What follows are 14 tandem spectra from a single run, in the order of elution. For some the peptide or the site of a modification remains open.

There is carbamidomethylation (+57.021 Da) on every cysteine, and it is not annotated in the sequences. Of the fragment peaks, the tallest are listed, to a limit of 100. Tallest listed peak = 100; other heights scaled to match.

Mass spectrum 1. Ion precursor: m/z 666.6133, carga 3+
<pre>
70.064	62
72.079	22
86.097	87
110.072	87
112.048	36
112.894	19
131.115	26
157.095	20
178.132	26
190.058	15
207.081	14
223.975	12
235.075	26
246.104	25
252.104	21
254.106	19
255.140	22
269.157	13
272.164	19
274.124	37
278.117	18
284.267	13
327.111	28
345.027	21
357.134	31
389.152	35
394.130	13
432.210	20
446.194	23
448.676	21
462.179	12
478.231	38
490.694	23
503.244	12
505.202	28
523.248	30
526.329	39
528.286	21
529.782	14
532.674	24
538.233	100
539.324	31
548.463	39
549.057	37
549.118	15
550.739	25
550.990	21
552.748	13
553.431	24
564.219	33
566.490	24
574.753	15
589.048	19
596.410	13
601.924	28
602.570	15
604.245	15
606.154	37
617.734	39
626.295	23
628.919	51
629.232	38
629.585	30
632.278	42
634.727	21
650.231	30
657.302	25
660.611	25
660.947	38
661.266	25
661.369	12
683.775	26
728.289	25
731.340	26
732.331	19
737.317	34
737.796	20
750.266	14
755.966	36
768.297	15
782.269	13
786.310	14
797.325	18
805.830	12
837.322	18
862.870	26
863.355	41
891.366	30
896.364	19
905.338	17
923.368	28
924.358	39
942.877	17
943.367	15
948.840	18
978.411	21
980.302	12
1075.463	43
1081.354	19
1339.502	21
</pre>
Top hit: ICNHCTHPSCVEACPR
Confidence: 99%
Next best: none in contention
Molecular formula: C78H124N28O26S4
Explained intensity: 41%
Protein: Respiratory nitrate reductase subunit beta (narH, I3R9M8)
Residues: 147-162
Fragment assignments:
538.233  y9^2+
86.097  immonium L/I
110.072  immonium H
70.064  immonium P
628.919  y15^3+
1075.463  y9
632.278  y5
660.947  prec-17^3+
274.124  b2
389.152  CVE internal
737.317  y12^2+
891.366  y7
923.368  b7
862.870  y14^2+
683.775  b11^2+
731.340  y6
660.611  prec-18^3+
728.289  y12-18^2+
657.302  y11^2+
446.194  y7^2+
72.079  immonium V
255.140  y2-17
978.411  y8
432.210  y3
254.106  b4-18^2+
797.325  y13-17^2+
942.877  y15^2+
905.338  b7-18
768.297  b6-18
786.310  b6
462.179  b7^2+
503.244  y4
805.830  y13^2+

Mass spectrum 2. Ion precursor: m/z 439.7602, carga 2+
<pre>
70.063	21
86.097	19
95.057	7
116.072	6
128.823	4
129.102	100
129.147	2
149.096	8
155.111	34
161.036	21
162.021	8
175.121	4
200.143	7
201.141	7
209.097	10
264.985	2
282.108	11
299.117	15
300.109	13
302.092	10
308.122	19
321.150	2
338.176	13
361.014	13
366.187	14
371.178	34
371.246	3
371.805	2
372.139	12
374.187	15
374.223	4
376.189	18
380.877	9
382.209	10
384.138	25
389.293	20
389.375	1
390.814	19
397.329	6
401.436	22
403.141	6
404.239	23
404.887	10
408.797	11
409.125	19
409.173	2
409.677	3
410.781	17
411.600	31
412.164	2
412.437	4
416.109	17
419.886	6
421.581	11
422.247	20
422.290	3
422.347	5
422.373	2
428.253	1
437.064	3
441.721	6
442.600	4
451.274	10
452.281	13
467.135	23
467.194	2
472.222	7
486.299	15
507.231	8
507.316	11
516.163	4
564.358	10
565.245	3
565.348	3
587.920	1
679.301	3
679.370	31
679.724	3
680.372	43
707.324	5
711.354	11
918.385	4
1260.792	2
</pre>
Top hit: AKDIIYR
Confidence: 90%
Next best: none in contention
Molecular formula: C40H67N11O11
Explained intensity: 12%
Protein: Phosphonate ABC transporter ATP-binding protein (phnC2, I3R6I6)
Residues: 237-243
Fragment assignments:
679.370  y5
404.239  y6^2+
86.097  immonium L/I
338.176  y2
451.274  y3
564.358  y4
200.143  b2
175.121  y1
321.150  y2-17
428.253  b4

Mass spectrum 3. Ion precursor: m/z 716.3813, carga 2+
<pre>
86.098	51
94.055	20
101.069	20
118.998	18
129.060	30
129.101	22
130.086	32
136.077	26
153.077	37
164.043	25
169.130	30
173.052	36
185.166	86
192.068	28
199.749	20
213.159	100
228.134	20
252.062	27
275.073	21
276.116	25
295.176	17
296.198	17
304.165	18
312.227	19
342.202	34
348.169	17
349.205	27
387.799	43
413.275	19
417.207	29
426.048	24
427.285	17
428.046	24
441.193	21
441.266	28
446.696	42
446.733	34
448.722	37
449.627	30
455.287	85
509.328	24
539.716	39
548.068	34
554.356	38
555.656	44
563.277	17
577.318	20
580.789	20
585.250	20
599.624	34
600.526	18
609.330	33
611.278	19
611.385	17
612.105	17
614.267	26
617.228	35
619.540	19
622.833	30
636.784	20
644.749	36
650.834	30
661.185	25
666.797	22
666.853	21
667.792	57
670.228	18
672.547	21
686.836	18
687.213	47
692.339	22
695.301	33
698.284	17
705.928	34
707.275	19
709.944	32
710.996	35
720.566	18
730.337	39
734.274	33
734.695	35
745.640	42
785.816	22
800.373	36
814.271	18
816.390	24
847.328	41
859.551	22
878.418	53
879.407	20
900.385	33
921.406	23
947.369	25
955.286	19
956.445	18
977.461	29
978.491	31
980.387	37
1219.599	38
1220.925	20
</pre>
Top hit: LVELVDADEVTTK
Confidence: 99%
Next best: none in contention
Molecular formula: C62H106N14O24
Explained intensity: 23%
Protein: Aspartyl/glutamyl-tRNA(Asn/Gln) amidotransferase subunit B (gatB, I3R2B0)
Residues: 394-406
Fragment assignments:
213.159  b2
185.166  a2
455.287  b4
878.418  y8
86.098  immonium L/I
554.356  b5
1219.599  y11
342.202  b3
130.086  y1-17
650.834  y12-18^2+
977.461  y9
349.205  y3
129.101  y1-18
692.339  y6
577.318  y5

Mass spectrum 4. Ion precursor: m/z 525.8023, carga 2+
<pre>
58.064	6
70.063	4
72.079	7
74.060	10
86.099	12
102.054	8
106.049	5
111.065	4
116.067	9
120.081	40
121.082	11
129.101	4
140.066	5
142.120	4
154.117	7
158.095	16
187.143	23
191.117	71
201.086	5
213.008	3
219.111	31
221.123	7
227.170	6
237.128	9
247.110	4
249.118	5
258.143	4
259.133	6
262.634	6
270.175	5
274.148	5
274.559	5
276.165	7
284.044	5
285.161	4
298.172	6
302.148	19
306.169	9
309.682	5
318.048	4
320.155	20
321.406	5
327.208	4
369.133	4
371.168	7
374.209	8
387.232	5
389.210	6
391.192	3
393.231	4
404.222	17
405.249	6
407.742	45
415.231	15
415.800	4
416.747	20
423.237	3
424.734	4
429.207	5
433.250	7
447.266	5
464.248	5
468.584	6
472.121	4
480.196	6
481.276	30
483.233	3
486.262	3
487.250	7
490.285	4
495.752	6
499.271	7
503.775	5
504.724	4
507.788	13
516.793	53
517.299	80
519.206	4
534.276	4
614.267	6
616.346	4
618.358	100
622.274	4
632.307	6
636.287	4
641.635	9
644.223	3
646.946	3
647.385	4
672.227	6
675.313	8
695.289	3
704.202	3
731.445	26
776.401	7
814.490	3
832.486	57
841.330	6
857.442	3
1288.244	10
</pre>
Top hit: AFTLTLQTR
Confidence: 98%
Next best: none in contention
Molecular formula: C47H79N13O14
Explained intensity: 56%
Protein: Glycine dehydrogenase (gcvP1, I3R783)
Residues: 313-321
Fragment assignments:
618.358  y5
191.117  a2
832.486  y7
516.793  prec-18^2+
407.742  y7-18^2+
120.081  immonium F
219.111  b2
481.276  y8-18^2+
731.445  y6
416.747  y7^2+
320.155  b3
302.148  b3-18
404.222  y3
158.095  y1-17
415.231  b4-18
86.099  immonium L/I
121.082  immonium F iso1
74.060  immonium T
276.165  y2
433.250  b4
405.249  a4
309.682  y5^2+
647.385  b6
490.285  y8^2+
814.490  y7-18

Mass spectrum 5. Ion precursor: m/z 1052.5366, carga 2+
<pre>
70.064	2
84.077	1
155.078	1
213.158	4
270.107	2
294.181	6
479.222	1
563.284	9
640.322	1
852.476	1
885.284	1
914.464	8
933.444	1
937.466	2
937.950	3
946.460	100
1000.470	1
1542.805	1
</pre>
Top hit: LVPPGSTTVATM(+15.99)SSPVPGDFK
Confidence: 60%
Next best: something else - 40%
Fragment assignments:
946.460  y19^2+
563.284  y5
914.464  y19-64^2+
294.181  y2
213.158  b2
937.950  y19-17^2+
270.107  PGD internal
70.064  immonium P
937.466  y19-18^2+
852.476  b9

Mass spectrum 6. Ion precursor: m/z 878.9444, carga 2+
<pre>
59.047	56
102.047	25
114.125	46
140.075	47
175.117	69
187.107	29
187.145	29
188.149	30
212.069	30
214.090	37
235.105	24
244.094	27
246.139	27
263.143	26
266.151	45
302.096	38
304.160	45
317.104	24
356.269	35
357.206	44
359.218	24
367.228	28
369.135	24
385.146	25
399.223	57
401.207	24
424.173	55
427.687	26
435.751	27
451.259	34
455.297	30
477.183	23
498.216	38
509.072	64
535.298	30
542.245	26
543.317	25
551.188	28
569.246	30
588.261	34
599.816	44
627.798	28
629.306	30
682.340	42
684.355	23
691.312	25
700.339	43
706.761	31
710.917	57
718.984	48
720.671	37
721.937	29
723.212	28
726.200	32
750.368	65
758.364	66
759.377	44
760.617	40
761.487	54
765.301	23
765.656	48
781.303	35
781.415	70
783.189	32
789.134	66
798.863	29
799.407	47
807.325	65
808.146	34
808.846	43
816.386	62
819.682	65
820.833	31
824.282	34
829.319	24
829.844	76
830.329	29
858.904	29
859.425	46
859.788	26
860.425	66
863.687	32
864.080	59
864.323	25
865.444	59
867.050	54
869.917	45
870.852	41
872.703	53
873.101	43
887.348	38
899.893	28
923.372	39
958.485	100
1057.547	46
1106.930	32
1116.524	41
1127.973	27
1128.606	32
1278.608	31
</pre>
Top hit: TLEGDIAVVTPEDIER
Confidence: 90%
Next best: none in contention
Molecular formula: C75H125N19O29
Explained intensity: 18%
Protein: 2-keto-3-deoxygluconate kinase (kdgK1, I3R1Y9)
Residues: 292-307
Fragment assignments:
958.485  y8
781.415  b8-18
175.117  y1
758.364  y6
799.407  b8
859.425  y7
1057.547  y9
304.160  y2
700.339  b7
682.340  b7-18
498.216  b5-18
1128.606  y10
629.306  b6
187.145  a2
401.207  b4

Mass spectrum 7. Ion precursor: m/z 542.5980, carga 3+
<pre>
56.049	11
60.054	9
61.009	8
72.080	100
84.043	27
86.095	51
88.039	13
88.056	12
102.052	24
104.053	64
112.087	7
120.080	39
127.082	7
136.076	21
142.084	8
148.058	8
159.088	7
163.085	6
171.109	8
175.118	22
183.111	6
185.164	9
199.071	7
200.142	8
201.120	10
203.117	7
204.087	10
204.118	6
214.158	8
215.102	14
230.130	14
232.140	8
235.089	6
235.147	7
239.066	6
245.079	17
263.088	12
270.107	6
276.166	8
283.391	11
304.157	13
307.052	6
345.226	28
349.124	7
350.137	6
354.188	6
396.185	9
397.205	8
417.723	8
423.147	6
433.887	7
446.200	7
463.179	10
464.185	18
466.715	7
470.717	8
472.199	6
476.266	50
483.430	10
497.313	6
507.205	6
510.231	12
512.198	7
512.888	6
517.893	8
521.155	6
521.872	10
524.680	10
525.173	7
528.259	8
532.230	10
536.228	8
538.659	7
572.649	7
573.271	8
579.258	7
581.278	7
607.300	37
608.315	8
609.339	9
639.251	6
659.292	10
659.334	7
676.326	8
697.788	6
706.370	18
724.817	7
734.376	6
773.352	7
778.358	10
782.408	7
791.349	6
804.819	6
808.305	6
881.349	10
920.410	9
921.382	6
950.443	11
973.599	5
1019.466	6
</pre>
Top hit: INGEYVDEVMMAVR
Confidence: 99%
Next best: none in contention
Molecular formula: C69H112N18O23S2
Explained intensity: 45%
Protein: Acetyl transferase (hat-1, I3R862)
Residues: 229-242
Fragment assignments:
72.080  immonium V
104.053  immonium M
86.095  immonium L/I
476.266  y4
607.300  y5
345.226  y3
175.118  y1
136.076  immonium Y
706.370  y6
215.102  VD internal
88.039  immonium D
304.157  y5^2+
263.088  MM internal
950.443  y8
659.292  b6-17
396.185  b4-18
920.410  b8
200.142  a2
676.326  b6
112.087  immonium R-17
773.352  b7-18
466.715  y8-18^2+
350.137  GEY internal
507.205  EYVD internal
1019.466  b9
791.349  b7

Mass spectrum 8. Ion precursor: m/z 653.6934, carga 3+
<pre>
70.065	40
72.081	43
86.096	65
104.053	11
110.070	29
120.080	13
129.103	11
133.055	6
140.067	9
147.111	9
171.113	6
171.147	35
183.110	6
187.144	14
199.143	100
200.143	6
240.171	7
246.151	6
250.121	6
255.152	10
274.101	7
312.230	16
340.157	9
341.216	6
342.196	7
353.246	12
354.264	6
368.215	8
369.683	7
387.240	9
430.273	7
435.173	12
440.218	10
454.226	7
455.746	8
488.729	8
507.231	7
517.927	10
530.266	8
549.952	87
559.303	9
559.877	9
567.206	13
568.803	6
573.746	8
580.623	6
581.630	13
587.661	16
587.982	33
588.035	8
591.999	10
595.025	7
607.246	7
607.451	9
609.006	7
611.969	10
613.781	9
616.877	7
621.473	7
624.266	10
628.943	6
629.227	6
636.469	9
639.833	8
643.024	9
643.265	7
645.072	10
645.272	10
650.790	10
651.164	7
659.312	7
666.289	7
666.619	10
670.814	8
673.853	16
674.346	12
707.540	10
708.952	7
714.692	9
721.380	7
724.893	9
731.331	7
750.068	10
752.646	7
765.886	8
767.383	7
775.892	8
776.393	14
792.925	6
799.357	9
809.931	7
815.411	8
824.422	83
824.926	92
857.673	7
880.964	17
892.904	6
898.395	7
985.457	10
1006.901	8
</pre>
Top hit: VVLPGFIDAHTHLPMVGR
Confidence: 90%
Next best: none in contention
Molecular formula: C90H143N25O22S
Explained intensity: 50%
Protein: Amidohydrolase (HFX_2608, I3R7S6)
Residues: 60-77
Fragment assignments:
199.143  b2
824.926  y15^2+ iso1
549.952  y15^3+
824.422  y15^2+
86.096  immonium L/I
72.081  immonium V
70.065  immonium P
171.147  a2
110.070  immonium H
880.964  y16^2+
312.230  b3
673.853  y12^2+
776.393  y14^2+ iso1
120.080  immonium F
104.053  immonium M
559.303  y5
775.892  y14^2+
815.411  y15-18^2+
455.746  y8^2+
767.383  y14-17^2+

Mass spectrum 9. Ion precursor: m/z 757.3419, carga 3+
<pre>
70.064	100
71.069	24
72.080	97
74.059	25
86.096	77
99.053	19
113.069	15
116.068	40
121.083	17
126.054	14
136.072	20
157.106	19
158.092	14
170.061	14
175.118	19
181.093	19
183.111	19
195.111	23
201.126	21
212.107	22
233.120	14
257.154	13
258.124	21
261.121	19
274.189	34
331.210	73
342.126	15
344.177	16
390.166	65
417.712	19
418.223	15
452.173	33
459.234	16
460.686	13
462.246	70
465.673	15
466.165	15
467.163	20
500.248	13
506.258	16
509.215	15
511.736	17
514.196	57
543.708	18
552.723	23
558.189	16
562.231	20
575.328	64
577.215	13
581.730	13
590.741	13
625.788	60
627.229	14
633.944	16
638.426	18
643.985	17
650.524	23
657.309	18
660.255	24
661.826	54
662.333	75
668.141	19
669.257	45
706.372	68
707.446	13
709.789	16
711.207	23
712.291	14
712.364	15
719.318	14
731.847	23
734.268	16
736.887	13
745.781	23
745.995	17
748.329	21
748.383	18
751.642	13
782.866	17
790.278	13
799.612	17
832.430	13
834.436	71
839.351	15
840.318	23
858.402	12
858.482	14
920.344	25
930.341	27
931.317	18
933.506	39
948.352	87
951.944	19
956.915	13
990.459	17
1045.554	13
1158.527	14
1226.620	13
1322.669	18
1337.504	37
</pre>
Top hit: DMHDQYGTPYEVQMLMGVR
Confidence: 99%
Next best: none in contention
Molecular formula: C97H148N26O31S3
Explained intensity: 55%
Protein: proline dehydrogenase (yusM, I3R3V4)
Residues: 212-230
Fragment assignments:
70.064  immonium P
72.080  immonium V
948.352  b8
86.096  immonium L/I
662.333  y11^2+ iso1
331.210  y3
834.436  y7
462.246  y4
706.372  y6
390.166  PYE internal
575.328  y5
514.196  b9-18^2+
661.826  y11^2+
669.257  b11^2+
933.506  y8
1337.504  b11
274.189  y2
930.341  b8-18
74.059  immonium T
660.255  b11-18^2+
748.329  PYEVQM internal
175.118  y1
157.106  y1-18
261.121  PY internal
417.712  y7^2+
1322.669  y11
931.317  b8-17
709.789  b12-18^2+
465.673  b8-18^2+
712.364  y12^2+
839.351  b14-18^2+
466.165  b8-17^2+
158.092  y1-17
627.229  b5
790.278  b6

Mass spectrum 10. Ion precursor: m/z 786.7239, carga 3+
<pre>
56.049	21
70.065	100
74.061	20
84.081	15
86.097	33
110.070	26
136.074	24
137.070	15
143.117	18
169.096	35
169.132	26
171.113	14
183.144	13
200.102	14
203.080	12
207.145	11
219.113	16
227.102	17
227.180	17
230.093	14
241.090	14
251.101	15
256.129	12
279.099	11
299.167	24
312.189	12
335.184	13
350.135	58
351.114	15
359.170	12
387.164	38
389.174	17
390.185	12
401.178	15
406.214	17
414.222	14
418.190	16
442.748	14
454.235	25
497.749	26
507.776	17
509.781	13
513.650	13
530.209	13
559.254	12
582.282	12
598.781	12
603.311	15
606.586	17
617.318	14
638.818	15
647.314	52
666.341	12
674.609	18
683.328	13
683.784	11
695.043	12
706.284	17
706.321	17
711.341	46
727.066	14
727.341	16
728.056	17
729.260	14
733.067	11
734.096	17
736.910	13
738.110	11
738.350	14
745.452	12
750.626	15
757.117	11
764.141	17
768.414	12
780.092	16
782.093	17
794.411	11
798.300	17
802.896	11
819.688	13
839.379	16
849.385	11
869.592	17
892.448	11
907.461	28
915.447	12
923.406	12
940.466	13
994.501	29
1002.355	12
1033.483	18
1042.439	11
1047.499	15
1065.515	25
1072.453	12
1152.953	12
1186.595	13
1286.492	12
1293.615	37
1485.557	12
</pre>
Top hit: YDAISGFTPIPAMSPVSFASGSR
Confidence: 90%
Next best: none in contention
Molecular formula: C106H160N26O33S
Explained intensity: 33%
Protein: Respiratory nitrate reductase subunit alpha (narG, I3R9M9)
Residues: 209-231
Fragment assignments:
70.065  immonium P
350.135  b3
647.314  y13^2+
711.341  y7
1293.615  y13
86.097  immonium L/I
994.501  y10
907.461  y9
497.749  y10^2+
454.235  y9^2+
1065.515  b10
136.074  immonium Y
74.061  immonium T
389.174  y4-17
251.101  a2
1047.499  b10-18
598.781  y12^2+
312.189  TPI internal
802.896  y16^2+
279.099  b2

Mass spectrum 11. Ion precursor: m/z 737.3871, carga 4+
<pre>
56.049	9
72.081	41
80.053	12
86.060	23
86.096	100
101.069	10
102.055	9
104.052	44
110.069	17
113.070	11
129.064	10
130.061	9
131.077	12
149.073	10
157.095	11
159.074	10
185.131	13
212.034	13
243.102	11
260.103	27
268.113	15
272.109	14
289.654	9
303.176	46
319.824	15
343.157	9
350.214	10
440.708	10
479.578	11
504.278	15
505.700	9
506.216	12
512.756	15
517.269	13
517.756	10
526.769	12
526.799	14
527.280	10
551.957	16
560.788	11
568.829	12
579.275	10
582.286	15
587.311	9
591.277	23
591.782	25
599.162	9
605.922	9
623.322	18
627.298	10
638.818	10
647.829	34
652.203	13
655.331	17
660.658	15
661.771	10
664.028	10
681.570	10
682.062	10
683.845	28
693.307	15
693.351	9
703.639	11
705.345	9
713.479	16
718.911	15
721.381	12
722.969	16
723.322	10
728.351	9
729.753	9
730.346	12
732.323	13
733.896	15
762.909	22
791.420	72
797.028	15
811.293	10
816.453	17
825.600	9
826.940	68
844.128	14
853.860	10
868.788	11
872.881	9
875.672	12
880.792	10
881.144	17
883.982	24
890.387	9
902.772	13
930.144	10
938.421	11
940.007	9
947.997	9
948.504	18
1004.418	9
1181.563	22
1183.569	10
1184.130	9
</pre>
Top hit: GTMQAIEHALELAGANSTVHVLSVVDQR
Confidence: 90%
Next best: none in contention
Molecular formula: C125H208N38O42S
Explained intensity: 44%
Protein: Universal stress protein (usp26, I3R3K0)
Residues: 14-41
Fragment assignments:
86.096  immonium L/I
791.420  y15^2+
826.940  y16^2+
303.176  y2
104.052  immonium M
72.081  immonium V
647.829  b12^2+
591.782  b11^2+ iso1
591.277  b11^2+
762.909  y14^2+
1181.563  b11
948.504  y18^2+ iso1
110.069  immonium H
816.453  y7
582.286  b11-18^2+
272.109  b3-18
526.799  y9^2+
517.269  y4
526.769  b10^2+
930.144  y26^3+
159.074  b2
638.818  b12-18^2+
517.756  b10-18^2+
101.069  immonium Q
102.055  immonium E
947.997  y18^2+
343.157  VDQ internal

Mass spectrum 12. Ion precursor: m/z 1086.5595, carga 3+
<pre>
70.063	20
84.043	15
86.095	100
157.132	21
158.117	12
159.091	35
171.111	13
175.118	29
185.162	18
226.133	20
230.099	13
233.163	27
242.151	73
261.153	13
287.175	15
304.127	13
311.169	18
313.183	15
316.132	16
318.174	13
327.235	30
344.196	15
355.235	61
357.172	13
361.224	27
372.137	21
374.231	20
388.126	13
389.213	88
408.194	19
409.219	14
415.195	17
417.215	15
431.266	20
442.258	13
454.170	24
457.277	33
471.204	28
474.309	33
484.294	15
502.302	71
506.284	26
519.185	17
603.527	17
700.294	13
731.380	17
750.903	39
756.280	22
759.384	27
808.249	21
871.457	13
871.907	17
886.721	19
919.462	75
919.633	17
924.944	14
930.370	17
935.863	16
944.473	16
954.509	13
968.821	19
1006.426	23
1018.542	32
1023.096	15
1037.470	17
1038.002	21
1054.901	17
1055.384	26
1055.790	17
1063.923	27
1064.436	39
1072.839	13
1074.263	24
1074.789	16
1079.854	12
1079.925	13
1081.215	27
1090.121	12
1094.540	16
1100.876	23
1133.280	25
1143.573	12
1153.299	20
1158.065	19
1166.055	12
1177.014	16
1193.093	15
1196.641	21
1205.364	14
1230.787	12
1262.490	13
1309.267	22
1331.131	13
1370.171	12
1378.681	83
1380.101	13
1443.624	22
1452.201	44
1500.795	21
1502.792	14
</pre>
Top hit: LGALFPCNVVIWEEEPGTQVVYHLSIMR
Confidence: 90%
Next best: none in contention
Molecular formula: C149H229N37O41S2
Explained intensity: 34%
Protein: DUF302 domain-containing protein (HFX_0694, I3R2F7)
Residues: 87-114
Fragment assignments:
86.095  immonium L/I
1378.681  y23^2+
242.151  b3
502.302  b5
355.235  b4
1452.201  y24^2+
750.903  y13^2+
159.091  immonium W
474.309  a5
1018.542  y8
175.118  y1
471.204  PCNV internal
759.384  b7
506.284  y4
1500.795  y13
70.063  immonium P
944.473  y16^2+
484.294  b5-18
171.111  b2
1143.573  y19^2+
1370.171  y23-17^2+

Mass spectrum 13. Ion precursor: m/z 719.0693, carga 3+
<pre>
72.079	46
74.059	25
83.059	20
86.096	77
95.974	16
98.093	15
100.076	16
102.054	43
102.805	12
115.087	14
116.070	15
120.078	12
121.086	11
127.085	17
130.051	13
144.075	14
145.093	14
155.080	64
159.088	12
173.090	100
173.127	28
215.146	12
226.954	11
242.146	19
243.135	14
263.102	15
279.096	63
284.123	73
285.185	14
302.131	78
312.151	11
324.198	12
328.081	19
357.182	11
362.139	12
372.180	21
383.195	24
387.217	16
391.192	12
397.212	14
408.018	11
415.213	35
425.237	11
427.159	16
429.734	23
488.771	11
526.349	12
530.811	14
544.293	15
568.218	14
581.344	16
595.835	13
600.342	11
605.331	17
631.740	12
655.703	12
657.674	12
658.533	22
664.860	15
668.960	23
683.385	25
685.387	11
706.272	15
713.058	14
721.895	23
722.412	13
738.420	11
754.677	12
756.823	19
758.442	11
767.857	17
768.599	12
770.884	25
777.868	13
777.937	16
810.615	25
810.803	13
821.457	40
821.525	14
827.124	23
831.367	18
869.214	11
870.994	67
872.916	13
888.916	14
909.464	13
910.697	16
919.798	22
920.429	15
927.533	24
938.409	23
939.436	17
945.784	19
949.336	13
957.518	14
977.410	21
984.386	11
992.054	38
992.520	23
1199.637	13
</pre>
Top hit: ATEIVSLLEEIVTPLKEDR
Confidence: 99%
Next best: none in contention
Molecular formula: C95H163N23O33
Explained intensity: 39%
Protein: Histidine ammonia-lyase (hutH, I3R9R6)
Residues: 480-498
Fragment assignments:
173.090  b2
302.131  b3
86.096  immonium L/I
284.123  b3-18
870.994  y15^2+
155.080  b2-18
72.079  immonium V
102.054  immonium E
821.457  y14^2+
992.054  y17^2+
415.213  b4
74.059  immonium T
927.533  y16^2+
429.734  y7^2+
777.937  y13^2+
664.860  y11^2+
957.518  y8
397.212  b4-18
713.058  prec-18^3+
600.342  y10^2+

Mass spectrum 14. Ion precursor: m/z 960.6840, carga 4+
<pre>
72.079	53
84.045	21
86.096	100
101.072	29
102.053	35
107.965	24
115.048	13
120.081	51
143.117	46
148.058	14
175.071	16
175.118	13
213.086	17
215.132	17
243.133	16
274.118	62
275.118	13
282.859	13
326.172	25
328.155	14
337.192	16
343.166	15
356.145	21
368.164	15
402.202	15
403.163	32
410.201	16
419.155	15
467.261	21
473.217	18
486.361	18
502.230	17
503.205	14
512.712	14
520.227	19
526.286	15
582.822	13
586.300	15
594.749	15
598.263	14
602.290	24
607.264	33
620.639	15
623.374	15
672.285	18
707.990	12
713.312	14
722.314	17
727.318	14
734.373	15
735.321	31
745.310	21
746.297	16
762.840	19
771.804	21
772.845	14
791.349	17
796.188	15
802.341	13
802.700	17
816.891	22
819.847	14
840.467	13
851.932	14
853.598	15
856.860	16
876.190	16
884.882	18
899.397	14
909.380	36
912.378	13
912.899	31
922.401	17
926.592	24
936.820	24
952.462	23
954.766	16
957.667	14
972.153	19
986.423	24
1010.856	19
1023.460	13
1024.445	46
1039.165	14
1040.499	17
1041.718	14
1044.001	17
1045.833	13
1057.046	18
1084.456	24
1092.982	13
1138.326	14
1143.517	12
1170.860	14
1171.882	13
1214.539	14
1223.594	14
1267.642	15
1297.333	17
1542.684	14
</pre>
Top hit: SWEVNEPEELETVLETLEGIQDEFNSSQSDETR
Confidence: 90%
Next best: none in contention
Molecular formula: C162H247N41O67
Explained intensity: 37%
Protein: Catalase-peroxidase (perA, I3R5Q4)
Residues: 478-510
Fragment assignments:
86.096  immonium L/I
274.118  b2
72.079  immonium V
120.081  immonium F
909.380  y8
102.053  immonium E
607.264  y5
403.163  b3
735.321  y6
101.072  immonium Q
1084.456  y19-17^2+
745.310  b6
771.804  y13^2+
84.045  immonium E-18
356.145  EPE internal
520.227  y4
502.230  b4
856.860  y15^2+
368.164  y6^2+
1542.684  b13
598.263  b5-18
819.847  y14-17^2+
503.205  y4-17
175.118  y1
1092.982  y19^2+
912.378  y16-18^2+

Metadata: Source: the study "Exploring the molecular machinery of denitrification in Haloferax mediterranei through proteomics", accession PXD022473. Organism(s): Haloferax mediterranei ATCC 33500. The sample: strain: R-4 (ATCC 33500); material: membrane fraction (detergent micelles); genotype: wild type; treatment: anaerobic with 50 mM nitrate (denitrifying); time: 6 days anaerobic incubation; medium: 20% salt water with 0.5% yeast extract; extract: Triton X-100 solubilised membrane proteins; method: reversed-phase peptide LC, positive ESI QTOF, Auto MS/MS. Digestion: trypsin. Fragmentation was carried out by CID.